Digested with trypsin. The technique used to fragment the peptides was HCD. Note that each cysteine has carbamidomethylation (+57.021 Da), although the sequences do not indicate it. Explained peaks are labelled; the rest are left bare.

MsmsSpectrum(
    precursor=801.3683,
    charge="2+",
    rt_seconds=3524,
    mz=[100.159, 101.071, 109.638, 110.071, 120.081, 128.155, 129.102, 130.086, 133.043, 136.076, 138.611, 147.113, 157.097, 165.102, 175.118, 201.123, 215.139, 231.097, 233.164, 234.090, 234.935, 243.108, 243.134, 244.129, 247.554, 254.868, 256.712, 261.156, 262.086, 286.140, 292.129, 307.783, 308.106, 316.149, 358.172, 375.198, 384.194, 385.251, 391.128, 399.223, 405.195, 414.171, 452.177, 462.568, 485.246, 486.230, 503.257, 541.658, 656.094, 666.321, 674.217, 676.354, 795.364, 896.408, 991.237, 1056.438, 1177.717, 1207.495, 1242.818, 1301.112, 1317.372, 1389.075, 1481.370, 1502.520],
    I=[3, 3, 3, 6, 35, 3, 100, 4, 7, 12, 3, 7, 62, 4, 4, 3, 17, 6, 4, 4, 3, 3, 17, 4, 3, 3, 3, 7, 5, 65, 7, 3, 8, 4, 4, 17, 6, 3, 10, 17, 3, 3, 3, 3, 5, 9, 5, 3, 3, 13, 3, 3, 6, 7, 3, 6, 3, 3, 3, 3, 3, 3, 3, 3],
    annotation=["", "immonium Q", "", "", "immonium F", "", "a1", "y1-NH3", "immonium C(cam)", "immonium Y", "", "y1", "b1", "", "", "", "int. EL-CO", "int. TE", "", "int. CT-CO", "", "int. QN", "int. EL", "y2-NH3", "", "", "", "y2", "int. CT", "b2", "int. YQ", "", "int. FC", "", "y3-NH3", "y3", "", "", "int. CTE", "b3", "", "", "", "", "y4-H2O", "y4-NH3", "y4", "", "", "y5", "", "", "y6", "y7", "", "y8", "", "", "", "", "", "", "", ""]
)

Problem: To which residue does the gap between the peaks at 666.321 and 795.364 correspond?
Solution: The two peaks differ by 129.043; this matches glutamate (E), residue mass 129.043.

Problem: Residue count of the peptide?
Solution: The peptide has 12 residues.

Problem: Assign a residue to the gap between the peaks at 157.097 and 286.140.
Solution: Gap 129.043: glutamate (E), residue mass 129.043.

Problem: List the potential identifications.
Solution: (carb)-IELFCTEYQNNK
Confidence: 99%

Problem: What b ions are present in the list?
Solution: b1, b2 and b3.

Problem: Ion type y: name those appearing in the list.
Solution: y1, y2, y3, y4, y5, y6, y7 and y8.